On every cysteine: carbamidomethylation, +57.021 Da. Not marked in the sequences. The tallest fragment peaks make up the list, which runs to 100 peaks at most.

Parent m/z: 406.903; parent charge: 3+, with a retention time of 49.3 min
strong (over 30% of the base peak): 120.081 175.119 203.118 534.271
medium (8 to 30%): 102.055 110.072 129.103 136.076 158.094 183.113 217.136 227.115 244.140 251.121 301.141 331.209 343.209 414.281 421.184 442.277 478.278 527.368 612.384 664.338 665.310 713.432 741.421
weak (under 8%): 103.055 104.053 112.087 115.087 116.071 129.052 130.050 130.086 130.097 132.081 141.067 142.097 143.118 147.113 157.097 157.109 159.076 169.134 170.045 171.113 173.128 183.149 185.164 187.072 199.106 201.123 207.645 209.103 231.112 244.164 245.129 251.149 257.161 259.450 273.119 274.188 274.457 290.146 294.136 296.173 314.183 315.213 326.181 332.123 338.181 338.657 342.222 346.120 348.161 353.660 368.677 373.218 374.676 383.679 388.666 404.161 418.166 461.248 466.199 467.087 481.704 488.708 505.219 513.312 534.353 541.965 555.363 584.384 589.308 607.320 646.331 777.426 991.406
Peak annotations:
- y1 +R, 175.119
- y2 +V, 274.188
- y3 +G, 331.209
- y4 +F, 478.278
- y5 +E, 607.320
- y6 +G, 664.338
- y7 +L, 777.426
- b2 +SR, 244.140
- b3 +V, 343.209
- b4 +V, 442.277
- b5 +L, 555.363
- b6 +G, 612.384
- b7 +E, 741.421
- y1-H2O, 157.109
- y1-NH3, 158.094
- y2-NH3, 257.161
- y3-NH3, 314.183
- y4-NH3, 461.248
- y5-H2O, 589.308
- y6-H2O, 646.331
- b2-NH3, 227.115
- b3-NH3, 326.181
- a3, 315.213
- a4, 414.281
- a5, 527.368
- a6, 584.384
- a7, 713.432
- int GV-CO, 129.103
- int LG-CO, 143.118
- int GV, 157.097
- int GE-CO, 159.076
- int LG, 171.113
- int GE, 187.072
- immonium E, 102.055
- immonium R-NH3, 112.087
- immonium F, 120.081
Best match: SRVVLGEFGVR (high, 99%)
Modified residues: none | Formula: C54H91N17O15 | Calculated mass: 1217.6881 Da | Backbone bonds with an ion: 9 of 10

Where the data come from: Species sampled: Homo sapiens. Interleukin 1-beta stimulated fibroblasts fractionated into nuclear proteins; bottom-up digestion, data-dependent LC-MS/MS on a Q Exactive Orbitrap, MaxQuant label-free quantification. Experimental condition: material: fibroblast cells; treatment: interleukin 1-beta; extract: nuclear protein fraction; method: data-dependent LC-MS/MS, Q Exactive, label-free. The protease here was trypsin. The peptide ions were fragmented by HCD.